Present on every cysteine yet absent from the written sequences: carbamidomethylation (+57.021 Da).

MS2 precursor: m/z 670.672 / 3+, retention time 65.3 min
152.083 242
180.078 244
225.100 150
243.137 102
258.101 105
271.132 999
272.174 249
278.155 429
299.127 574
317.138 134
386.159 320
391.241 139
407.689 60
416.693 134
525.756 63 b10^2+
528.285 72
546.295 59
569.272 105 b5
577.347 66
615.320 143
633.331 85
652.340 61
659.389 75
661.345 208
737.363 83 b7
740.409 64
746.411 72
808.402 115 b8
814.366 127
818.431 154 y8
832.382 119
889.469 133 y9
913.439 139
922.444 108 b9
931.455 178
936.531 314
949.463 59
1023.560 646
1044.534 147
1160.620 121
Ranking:
* [Gln->pyro-Glu]-QAETRPAANQAAGDVASLEK (prob. 0.90)
Elemental formula: C83H136N26O32 | Theoretical neutral mass: 2008.9814 Da | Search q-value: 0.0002 | Neutral mass: 2008.994 Da | Order not shown by the fragments: Q1-R5, P6-A7, G13-K20

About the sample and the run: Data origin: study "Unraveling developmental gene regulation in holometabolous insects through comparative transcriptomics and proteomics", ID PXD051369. Species of origin: Bombyx mori. Experimental condition: material: whole animal; time: egg, freshly laid (white); stage: egg. Digest: trypsin. Precursors were fragmented using HCD; instrument: Orbitrap Exploris 480.